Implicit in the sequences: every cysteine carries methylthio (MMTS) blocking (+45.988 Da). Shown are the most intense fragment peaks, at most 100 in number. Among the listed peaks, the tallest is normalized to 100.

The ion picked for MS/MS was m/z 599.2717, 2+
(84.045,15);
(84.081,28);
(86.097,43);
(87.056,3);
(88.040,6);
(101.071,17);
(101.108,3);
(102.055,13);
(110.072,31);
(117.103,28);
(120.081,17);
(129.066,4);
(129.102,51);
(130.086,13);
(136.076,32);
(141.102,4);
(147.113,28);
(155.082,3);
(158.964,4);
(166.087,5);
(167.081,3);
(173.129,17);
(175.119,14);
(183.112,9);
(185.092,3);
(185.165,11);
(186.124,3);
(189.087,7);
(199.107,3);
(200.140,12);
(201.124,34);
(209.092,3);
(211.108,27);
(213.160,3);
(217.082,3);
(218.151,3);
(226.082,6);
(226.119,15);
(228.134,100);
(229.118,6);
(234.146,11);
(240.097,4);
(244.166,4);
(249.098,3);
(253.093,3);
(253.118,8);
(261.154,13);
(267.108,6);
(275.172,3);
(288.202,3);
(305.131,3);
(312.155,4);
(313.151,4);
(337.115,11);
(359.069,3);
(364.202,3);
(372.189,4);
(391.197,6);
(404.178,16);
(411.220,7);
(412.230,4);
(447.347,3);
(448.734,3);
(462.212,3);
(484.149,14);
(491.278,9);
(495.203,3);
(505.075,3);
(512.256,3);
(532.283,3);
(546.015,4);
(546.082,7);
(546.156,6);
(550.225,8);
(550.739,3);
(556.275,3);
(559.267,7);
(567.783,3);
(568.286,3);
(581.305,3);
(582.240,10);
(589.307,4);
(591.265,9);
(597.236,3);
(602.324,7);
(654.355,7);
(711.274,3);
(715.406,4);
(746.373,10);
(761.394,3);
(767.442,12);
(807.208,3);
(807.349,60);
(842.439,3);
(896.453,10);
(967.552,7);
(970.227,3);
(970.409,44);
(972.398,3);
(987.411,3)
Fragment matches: 147.113: y1+, 495.203: y4+, 582.240: y5+, 807.349: y7+, 404.178: y7++, 970.409: y8+, 228.134: b2+, 391.197: b3+, 129.102: y1-H2O+, 130.086: y1-NH3+, 211.108: b2-NH3+, 200.140: a2+, 313.151: int PQS, 84.045: imm(Q-NH3), 84.081: imm(K-NH3), 101.071: imm(Q), 101.108: imm(K), 136.076: imm(Y)
Match: VQYPQSQACK
Confidence: 95%
Modified residues: only the fixed ones | Mass error: -2.5 ppm | Share of listed intensity explained: 45% | Bonds covered: 5 of 9 | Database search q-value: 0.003 | Taxon: Homo sapiens | Observed mass: 1196.529 Da | Stretches of unproven order: V1-Q2, P4-Q5, Q7-C9

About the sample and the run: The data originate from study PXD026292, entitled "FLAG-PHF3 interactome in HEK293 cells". Source organism: Homo sapiens. Conditions of this sample: strain: HEK293T; material: cells (anti-FLAG immunoprecipitate); treatment: empty vector control; time: 48 h after transfection; extract: glycine eluate, trypsin digest. Peptides were generated by digestion with trypsin. The instrument was Q Exactive, and the fragmentation method was HCD.